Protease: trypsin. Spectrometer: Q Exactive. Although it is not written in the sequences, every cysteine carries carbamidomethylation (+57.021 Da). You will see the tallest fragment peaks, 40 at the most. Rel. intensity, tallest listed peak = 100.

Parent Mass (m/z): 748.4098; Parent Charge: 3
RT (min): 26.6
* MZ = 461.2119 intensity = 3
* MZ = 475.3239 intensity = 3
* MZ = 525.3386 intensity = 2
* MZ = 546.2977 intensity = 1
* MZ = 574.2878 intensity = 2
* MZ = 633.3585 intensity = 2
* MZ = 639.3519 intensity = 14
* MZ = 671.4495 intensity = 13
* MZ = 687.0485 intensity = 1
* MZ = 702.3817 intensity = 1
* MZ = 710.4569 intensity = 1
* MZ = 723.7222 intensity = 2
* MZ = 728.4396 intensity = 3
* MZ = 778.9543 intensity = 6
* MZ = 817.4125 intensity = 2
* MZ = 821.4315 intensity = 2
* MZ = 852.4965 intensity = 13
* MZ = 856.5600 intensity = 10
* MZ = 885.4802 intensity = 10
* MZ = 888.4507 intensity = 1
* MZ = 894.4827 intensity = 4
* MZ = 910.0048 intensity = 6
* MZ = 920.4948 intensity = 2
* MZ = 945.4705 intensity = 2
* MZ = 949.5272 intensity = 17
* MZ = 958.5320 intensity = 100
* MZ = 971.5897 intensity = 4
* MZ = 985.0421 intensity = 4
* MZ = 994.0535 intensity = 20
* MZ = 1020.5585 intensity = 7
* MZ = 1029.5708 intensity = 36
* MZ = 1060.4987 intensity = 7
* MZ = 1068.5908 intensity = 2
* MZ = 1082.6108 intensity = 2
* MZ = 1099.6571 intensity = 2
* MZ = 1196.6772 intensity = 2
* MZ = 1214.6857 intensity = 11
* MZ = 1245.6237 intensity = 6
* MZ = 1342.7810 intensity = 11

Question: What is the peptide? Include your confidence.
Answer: GQAAPDFTLKDQN(deam)GKPVSLKK - 98%

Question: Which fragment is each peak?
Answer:
958.5320  y17^2+
1029.5708  y19^2+
994.0535  y18^2+
949.5272  y17-18^2+
671.4495  y6
852.4965  y15^2+
1342.7810  y12
1214.6857  y11
856.5600  y8
1020.5585  y19-18^2+
778.9543  y14^2+
910.0048  y16^2+
971.5897  y9
985.0421  y18-18^2+
475.3239  y4
728.4396  y13^2+
1196.6772  y11-18
1099.6571  y10
525.3386  int PVSLK
1082.6108  y10-17
574.2878  int PDFTL
702.3817  int PDFTLK